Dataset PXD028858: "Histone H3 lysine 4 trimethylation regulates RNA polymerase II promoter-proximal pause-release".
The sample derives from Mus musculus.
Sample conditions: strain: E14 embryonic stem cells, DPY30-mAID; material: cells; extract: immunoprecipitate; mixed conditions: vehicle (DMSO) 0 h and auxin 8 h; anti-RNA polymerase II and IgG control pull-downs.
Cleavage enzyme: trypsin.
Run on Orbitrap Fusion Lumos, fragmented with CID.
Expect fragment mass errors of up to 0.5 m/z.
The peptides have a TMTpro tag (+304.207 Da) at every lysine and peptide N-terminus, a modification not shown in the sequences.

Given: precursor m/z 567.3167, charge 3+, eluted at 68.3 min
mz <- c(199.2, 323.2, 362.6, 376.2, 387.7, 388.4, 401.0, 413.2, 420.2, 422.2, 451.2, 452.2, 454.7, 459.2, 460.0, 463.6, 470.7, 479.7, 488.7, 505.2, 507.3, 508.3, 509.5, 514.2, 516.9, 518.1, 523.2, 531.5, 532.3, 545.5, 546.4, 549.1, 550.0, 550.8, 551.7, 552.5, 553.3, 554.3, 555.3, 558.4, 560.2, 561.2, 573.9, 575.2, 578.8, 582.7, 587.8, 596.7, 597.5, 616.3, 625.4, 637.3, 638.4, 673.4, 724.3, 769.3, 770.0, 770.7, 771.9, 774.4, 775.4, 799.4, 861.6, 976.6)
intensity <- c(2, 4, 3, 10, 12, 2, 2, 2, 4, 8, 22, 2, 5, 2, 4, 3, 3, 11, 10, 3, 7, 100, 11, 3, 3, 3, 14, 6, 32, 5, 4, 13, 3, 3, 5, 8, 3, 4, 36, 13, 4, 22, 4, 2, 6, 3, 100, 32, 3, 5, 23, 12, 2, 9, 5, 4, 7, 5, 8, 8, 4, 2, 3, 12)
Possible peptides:
  APSLTSDSEGK (99%)
PTMs: only the fixed ones
Bond coverage: 8 of 10
Protein match: Protein transport protein Sec16A (Sec16a, E9QAT4)
Residues: 2099-2109
Taxon: Mus musculus
Neutral mass: 1698.928 Da
Stretches of unproven order: P2-L4
What each peak is: y(4)++ (362.6); b(1) (376.2); b(5)++ (387.7); y(5)++ (420.2); b(6)-H2O++ (422.2); y(1) (451.2); y(1) iso1 (452.2); y(6)++ (463.6); b(7)-H2O++ (479.7); b(7)++ (488.7); y(2) (508.3); y(2) iso1 (509.5); b(8)-H2O++ (523.2); a(3) or b(8)++ (532.3); precursor-H2O+++ (561.2); b(9)-H2O++ (587.8); b(9)++ (596.7); b(10)++ (625.4); y(3) (637.3); y(3) iso1 (638.4); b(4) (673.4); b(5) (774.4); b(5) iso1 (775.4); b(7) (976.6)